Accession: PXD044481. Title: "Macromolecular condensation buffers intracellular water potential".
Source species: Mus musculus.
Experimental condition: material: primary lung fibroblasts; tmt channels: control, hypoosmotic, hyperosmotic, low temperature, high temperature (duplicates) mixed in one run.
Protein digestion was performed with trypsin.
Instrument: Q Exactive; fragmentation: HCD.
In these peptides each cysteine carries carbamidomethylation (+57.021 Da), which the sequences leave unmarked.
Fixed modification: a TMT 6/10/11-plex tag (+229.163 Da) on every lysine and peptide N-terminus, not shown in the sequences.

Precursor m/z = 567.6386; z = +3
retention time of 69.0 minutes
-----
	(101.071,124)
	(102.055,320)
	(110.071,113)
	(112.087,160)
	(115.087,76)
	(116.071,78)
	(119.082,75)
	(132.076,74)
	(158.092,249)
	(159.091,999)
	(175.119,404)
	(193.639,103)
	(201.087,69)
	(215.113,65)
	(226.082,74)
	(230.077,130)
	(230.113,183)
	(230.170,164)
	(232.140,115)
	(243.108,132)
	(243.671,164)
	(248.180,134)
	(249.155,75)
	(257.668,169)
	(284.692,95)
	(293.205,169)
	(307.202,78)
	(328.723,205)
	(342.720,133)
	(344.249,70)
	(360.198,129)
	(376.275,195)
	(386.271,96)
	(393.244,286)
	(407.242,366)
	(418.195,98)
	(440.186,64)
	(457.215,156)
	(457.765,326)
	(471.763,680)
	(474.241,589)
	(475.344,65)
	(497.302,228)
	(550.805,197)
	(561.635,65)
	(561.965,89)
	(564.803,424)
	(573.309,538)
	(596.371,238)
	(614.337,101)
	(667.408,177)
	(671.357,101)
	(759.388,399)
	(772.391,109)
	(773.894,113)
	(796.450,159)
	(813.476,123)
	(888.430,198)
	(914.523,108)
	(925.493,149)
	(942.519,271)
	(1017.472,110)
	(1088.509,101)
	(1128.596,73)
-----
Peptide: RQVAEEWVNQGR
Confidence: almost certain
Calculated mass: 1699.8957 Da
Error: -1.0 ppm
Share of listed intensity explained: 74%
Bonds covered: 11 of 11
Source protein: N-acetylneuraminate lyase (Npl, Q9DCJ9)
Location: 64-75
Ions assigned:
| m/z | ion |
|---|---|
| 175.119 | y1 |
| 232.140 | y2 |
| 360.198 | y3 |
| 474.241 | y4 |
| 573.309 | y5 |
| 759.388 | y6 |
| 888.430 | y7 |
| 1017.472 | y8 |
| 1088.509 | y9 |
| 386.271 | b1 |
| 193.639 | b1++ |
| 257.668 | b2++ |
| 307.202 | b3++ |
| 342.720 | b4++ |
| 813.476 | b5 |
| 407.242 | b5++ |
| 942.519 | b6 |
| 471.763 | b6++ |
| 1128.596 | b7 |
| 564.803 | b7++ |
| 614.337 | b8++ |
| 671.357 | b9++ |
| 158.092 | y1-NH3 |
| 215.113 | y2-NH3 |
| 457.215 | y4-NH3 |
| 497.302 | b2-NH3 |
| 249.155 | b2-NH3++ |
| 596.371 | b3-NH3 |
| 667.408 | b4-NH3 |
| 796.450 | b5-NH3 |
| 925.493 | b6-NH3 |
| 914.523 | a6 |
| 561.635 | precursor-H2O+++ |
| 561.965 | precursor-NH3+++ |
| 201.087 | internal AE |
| 243.108 | internal NQ |
| 101.071 | Imm-Q |
| 102.055 | Imm-E |
| 112.087 | Imm-R-NH3 |
| 159.091 | Imm-W |
| 230.170 | intact tag |